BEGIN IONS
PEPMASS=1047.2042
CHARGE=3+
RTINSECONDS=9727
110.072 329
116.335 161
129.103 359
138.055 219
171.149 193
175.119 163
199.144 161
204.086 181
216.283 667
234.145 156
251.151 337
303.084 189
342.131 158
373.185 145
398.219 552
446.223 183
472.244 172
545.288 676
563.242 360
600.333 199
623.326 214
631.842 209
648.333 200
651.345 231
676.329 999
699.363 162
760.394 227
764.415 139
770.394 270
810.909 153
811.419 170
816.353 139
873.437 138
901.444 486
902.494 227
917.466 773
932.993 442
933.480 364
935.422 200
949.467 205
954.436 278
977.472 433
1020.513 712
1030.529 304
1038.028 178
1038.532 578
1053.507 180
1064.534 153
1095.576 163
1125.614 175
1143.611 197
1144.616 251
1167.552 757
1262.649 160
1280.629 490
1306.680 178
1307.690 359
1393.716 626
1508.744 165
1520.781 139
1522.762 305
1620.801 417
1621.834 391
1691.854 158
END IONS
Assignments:
1038.53: y9
1620.80: y15
129.10: y1-H2O
110.07: immonium H
760.39: b13^2
623.33: b11-NH3^2
631.84: b11^2
648.33: y12^2
171.15: a2
1125.61: b10
1095.58: y10
199.14: b2
1262.65: b11
1691.85: y16
234.15: y2
810.91: y15^2
1064.53: y19^2
1520.78: y27^2
Proposed peptide: VVEKDNDVLLHWAPVEEAGDSTQILFSK, probability 90%
Calculated monoisotopic mass: 3138.5873 Da | Precursor mass error: +1.1 ppm | Intensity explained: 22% | Cleavages seen: 11 of 27 | Protein match: TBC1 domain family member 17 (TBC1D17, Q9HA65) | Taxon: Homo sapiens | Neutral mass: 3138.591 Da

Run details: Taxon: Homo sapiens. Sample details: material: brain tissue; clinical group: idiopathic Parkinson's disease. Cleaved with trypsin. The instrument in this experiment was Q Exactive HF; ions were fragmented by HCD.